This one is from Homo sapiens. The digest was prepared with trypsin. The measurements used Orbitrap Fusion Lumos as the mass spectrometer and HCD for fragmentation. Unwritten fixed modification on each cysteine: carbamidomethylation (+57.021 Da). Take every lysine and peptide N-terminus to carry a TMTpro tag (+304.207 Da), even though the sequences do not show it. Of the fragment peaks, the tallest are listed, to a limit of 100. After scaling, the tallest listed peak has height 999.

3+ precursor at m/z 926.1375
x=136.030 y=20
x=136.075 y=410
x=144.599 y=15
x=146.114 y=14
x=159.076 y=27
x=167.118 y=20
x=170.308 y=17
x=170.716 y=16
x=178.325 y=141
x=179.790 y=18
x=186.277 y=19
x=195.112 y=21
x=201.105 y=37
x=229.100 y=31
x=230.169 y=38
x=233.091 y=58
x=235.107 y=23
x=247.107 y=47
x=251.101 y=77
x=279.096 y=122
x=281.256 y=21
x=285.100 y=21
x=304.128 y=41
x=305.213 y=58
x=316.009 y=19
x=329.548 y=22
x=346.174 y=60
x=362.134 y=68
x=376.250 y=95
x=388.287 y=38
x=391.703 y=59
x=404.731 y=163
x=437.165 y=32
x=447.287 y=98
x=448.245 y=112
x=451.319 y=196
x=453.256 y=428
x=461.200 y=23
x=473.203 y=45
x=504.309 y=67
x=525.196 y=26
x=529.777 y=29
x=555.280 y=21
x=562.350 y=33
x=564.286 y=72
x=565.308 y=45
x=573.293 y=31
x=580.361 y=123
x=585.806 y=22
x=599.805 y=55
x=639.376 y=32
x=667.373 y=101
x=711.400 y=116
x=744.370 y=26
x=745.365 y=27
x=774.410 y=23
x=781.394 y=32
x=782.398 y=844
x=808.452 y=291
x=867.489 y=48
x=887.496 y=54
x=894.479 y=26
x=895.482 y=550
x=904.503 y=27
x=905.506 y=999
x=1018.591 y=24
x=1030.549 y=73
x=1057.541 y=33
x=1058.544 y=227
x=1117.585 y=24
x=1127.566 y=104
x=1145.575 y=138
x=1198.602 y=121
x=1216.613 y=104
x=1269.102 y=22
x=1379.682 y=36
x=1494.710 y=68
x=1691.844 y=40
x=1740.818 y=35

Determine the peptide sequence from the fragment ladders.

The precursor ion at m/z 926.1375 carries charge 3+, so its neutral mass is 2775.391 Da.

y fragments, read from the C-terminus, starting with one water and one proton (19.018):
y1 451.319: +432.301 = K(+304.21)
y2 580.361: +129.042 = E
y3 711.400: +131.039 = M
y4 808.452: +97.052 = P
y5 905.506: +97.054 = P
y6 1018.591: +113.085 = L/I
Going from the last y ion to the whole peptide (MH+): 1757.81 = residues not identified by this step

b series, N-terminal residue first, counted from a proton (1.007):
b1 376.250: +375.243 = A with the terminal +304.21
b2 447.287: +71.037 = A
b3 504.309: +57.022 = G
b4 667.373: +163.064 = Y
b5 782.398: +115.025 = D
b6 895.482: +113.084 = L/I
b7 1058.544: +163.062 = Y
b8 1145.575: +87.031 = S
b9 1216.613: +71.038 = A
b10 1379.682: +163.069 = Y
b11 1494.710: +115.028 = D

The complement of y 1018.591 lies 264.10 from b 1494.710: a gap consistent with T + Y

Result: AAGYDLYSAYD(264.10 Da)LPPMEK, incomplete where a mass is shown. Mass does not tell L from I, so L stands for either.

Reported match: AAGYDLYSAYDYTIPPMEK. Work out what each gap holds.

264.10 Da is YT, whose residues add up to 264.111.
The whole peptide comes to 2775.396 Da, against 2775.391 measured.

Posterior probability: 99%
Identified fragments:
* 136.075 = immonium Y
* 159.076 = int(SA)
* 167.118 = int(PP-CO)
* 195.112 = int(PP)
* 201.105 = int(PM-CO)
* 229.100 = int(PM)
* 233.091 = int(YS-H2O)
* 235.107 = int(AY)
* 251.101 = int(YS)
* 279.096 = int(YD)
* 305.213 = tag ion
* 376.250 = b1
* 404.731 = y4^2
* 437.165 = int(SAYD)
* 447.287 = b2
* 451.319 = y1
* 453.256 = y5^2
* 504.309 = b3
* 562.350 = y2-H2O
* 580.361 = y2
* 639.376 = a4
* 667.373 = b4
* 711.400 = y3
* 782.398 = b5
* 808.452 = y4
* 867.489 = a6
* 887.496 = y5-H2O
* 895.482 = b6
* 905.506 = y5
* 1018.591 = y6
* 1030.549 = a7
* 1058.544 = b7
* 1117.585 = a8
* 1127.566 = b8-H2O
* 1145.575 = b8
* 1198.602 = b9-H2O
* 1216.613 = b9
* 1379.682 = b10
* 1494.710 = b11
* 1740.818 = b13-H2O